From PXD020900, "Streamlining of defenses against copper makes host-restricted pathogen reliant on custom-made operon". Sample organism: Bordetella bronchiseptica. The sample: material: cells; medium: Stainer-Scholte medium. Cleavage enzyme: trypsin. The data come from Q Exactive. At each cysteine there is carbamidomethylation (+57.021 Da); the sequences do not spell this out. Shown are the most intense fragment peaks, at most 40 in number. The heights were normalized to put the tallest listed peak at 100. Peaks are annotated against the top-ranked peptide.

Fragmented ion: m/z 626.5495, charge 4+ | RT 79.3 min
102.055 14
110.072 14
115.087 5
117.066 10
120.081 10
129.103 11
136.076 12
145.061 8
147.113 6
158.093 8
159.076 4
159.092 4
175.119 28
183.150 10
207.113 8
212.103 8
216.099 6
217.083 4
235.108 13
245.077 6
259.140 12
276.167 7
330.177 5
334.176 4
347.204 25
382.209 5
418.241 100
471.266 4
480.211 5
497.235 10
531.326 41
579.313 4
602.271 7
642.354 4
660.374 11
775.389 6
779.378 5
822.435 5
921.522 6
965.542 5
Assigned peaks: {"y1 +R": 175.12, "y2 +T": 276.17, "y3 +A": 347.20, "y4 +A": 418.24, "y5 +I": 531.33, "y6 +E": 660.37, "y7 +D": 775.39, "b2 +GS": 145.06, "y1-NH3": 158.09, "y2-NH3": 259.14, "y3-NH3": 330.18, "y6-H2O": 642.35, "a2": 117.07, "internal GT": 159.08, "internal PN": 212.10, "internal DE-CO": 217.08, "internal DE": 245.08, "internal PLGN": 382.21, "internal PLGND": 497.24, "imm(E)": 102.06, "imm(H)": 110.07}
Candidates, best first:
* GSPNM[Oxidation]AGTHNVHGAPLGNDEIAATR: 0.90
Mods: oxidation on M5
Elemental formula: C102H163N35O37S
Calculated monoisotopic mass: 2502.1670 Da
Intensity explained: 72%
Cleavages seen: 8 of 24
Species: Bordetella bronchiseptica
Residues whose order the peaks leave open: G1-S2, P3-N18